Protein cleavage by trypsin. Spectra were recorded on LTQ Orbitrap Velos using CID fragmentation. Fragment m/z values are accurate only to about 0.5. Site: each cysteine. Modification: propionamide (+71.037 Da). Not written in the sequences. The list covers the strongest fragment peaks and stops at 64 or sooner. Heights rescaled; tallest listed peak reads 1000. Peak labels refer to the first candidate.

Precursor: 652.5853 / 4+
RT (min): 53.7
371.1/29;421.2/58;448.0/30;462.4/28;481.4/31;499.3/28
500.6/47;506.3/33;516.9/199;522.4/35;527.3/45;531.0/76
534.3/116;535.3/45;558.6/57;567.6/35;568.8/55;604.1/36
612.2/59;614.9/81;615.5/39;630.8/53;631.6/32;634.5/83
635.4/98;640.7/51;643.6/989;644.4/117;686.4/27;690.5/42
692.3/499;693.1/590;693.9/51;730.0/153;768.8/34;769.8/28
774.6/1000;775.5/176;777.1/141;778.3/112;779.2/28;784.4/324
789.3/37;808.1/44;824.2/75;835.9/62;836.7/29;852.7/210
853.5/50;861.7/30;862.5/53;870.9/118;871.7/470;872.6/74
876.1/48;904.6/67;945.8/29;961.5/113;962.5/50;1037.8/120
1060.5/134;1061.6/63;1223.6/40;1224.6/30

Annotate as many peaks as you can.
421.2: b3, 516.9: y14+++, 534.3: b4, 535.3: b4 M+1, 614.9: y11++, 634.5: y12-H2O++, 643.6: y12++, 692.3: y20+++, 693.1: y13++, 730.0: y21+++, 774.6: y14++, 784.4: y22+++, 824.2: y15++, 852.7: y16++, 904.6: b8, 945.8: y18++, 961.5: b9, 962.5: b9 M+1, 1037.8: y20++, 1060.5: b10, 1061.6: b10 M+1, 1223.6: b11, 1224.6: b11 M+1

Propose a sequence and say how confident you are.
WAYLPSGEGVYVGLDTGADRPQKK, probability 99%

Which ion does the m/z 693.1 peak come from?
What appears at m/z 693.1 is y13++, namely the last 13 residues (VGLDTGADRPQKK), charge 2+.

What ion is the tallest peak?
Peak at m/z 774.6, assigned y14++: the last 14 residues (YVGLDTGADRPQKK), charge 2+.